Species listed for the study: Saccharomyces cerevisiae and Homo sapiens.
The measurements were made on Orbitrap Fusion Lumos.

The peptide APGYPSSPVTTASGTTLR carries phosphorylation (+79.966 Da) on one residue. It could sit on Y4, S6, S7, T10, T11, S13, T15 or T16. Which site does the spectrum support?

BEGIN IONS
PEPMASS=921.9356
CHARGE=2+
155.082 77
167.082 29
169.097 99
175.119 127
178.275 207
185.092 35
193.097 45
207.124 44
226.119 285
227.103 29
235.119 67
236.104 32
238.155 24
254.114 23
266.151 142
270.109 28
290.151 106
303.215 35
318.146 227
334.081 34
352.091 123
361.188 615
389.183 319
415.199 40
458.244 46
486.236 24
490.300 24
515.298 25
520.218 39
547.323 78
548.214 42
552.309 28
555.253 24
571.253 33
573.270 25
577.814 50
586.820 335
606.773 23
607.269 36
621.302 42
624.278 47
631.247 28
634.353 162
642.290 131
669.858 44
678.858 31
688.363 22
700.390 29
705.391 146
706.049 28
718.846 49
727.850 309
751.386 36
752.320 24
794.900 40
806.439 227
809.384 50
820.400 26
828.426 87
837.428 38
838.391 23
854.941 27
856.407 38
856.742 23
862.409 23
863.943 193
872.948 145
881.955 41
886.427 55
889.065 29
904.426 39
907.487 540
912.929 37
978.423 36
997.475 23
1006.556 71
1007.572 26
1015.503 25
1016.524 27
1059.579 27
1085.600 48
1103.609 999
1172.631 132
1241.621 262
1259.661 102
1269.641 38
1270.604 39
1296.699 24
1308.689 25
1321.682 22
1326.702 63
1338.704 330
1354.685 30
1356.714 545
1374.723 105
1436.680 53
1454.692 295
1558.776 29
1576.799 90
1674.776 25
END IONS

Take b6 at 573.270 and y12 at 1270.604: this evidence fits S7 and not S6. On the basis of b4 at 389.183, y14 2+ at 727.850 and y14 at 1454.692, the site that fits is S7, not Y4. Supporting ion data: y9 at 907.487, y10 at 1006.556 and y11 at 1103.609. Fit: S7, not T10. The location is S7: APGYPSS(ph)PVTTASGTTLR.

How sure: very high
Annotated peaks: 155.08 = PG internal; 167.08 = PS-H2O internal; 169.10 = b2; 175.12 = y1; 185.09 = PS internal; 226.12 = b3; 318.15 = PGY internal; 334.08 = PSS(ph)-H2O internal; 352.09 = PSS(ph) internal; 361.19 = a4; 389.18 = b4; 415.20 = PGYP internal; 458.24 = a5; 486.24 = b5; 490.30 = y4; 547.32 = y5; 548.21 = PSS(ph)PV internal; 552.31 = y11 2+; 555.25 = b6-H2O; 573.27 = b6; 586.82 = y12-H3PO4 2+; 634.35 = y6; 642.29 = b7-H3PO4; 678.86 = y14-H3PO4 2+; 688.36 = y7-NH3; 705.39 = y7; 718.85 = y14-H2O 2+; 727.85 = y14 2+; 806.44 = y8; 809.38 = y15 2+; 837.43 = y17-H3PO4 2+; 872.95 = precursor-H3PO4 2+; 886.43 = y17 2+; 907.49 = y9; 912.93 = precursor-H2O 2+; 1006.56 = y10; 1007.57 = y10 isotope; 1085.60 = y11-H2O; 1103.61 = y11; 1172.63 = y12-H3PO4; 1259.66 = y13-H3PO4; 1270.60 = y12; 1356.71 = y14-H3PO4; 1436.68 = y14-H2O; 1454.69 = y14; 1576.80 = y16-H3PO4; 1674.78 = y16